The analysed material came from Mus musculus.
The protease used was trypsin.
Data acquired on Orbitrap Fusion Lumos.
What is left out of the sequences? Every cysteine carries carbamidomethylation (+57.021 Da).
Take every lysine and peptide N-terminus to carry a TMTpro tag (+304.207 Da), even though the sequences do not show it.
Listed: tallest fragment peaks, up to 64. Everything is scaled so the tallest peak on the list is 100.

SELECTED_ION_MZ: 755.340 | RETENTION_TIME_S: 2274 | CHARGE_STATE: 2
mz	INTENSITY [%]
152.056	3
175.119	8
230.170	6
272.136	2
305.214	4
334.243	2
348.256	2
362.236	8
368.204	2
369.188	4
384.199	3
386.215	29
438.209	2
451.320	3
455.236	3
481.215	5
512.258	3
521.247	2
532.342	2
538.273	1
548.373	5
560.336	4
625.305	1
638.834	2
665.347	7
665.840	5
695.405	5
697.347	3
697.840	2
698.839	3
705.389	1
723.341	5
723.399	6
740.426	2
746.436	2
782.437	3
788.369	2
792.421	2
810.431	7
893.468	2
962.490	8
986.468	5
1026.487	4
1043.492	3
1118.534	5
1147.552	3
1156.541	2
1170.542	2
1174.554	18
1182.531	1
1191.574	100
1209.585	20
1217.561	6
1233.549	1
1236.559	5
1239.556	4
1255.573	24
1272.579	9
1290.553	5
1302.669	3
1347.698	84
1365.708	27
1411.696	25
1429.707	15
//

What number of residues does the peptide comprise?
A total of 10 residues.

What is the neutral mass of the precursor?
Evaluating 2 × (m/z − 1.00728) gives 1508.665 Da.

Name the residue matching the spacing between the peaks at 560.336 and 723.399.
The difference is 163.063, which corresponds to tyrosine (Y), residue mass 163.063.

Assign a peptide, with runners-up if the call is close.
GPTYSM[Oxidation]S[Phospho]PNR (prob. 0.99)

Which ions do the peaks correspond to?
175.119 -> y1; 272.136 -> y2-NH3; 305.214 -> whole tag; 334.243 -> a1; 362.236 -> b1; 368.204 -> y3-H2O; 369.188 -> y3-NH3; 386.215 -> y3; 455.236 -> y4-H3PO4; 532.342 -> a3; 560.336 -> b3; 695.405 -> a4; 705.389 -> b4-H2O; 723.341 -> p-CH4SO 2+; 723.399 -> b4; 782.437 -> a5; 792.421 -> b5-H2O; 810.431 -> b5; 893.468 -> b6-CH4SO; 1026.487 -> b7-H3PO4

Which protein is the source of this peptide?
TRAF-type zinc finger domain-containing protein 1 (Trafd1, Q3UDK1), residues 444 to 453.

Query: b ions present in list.
b1, b3, b4 and b5.

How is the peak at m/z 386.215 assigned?
It is y3 at m/z 386.215: the last 3 residues (PNR), charge 1+.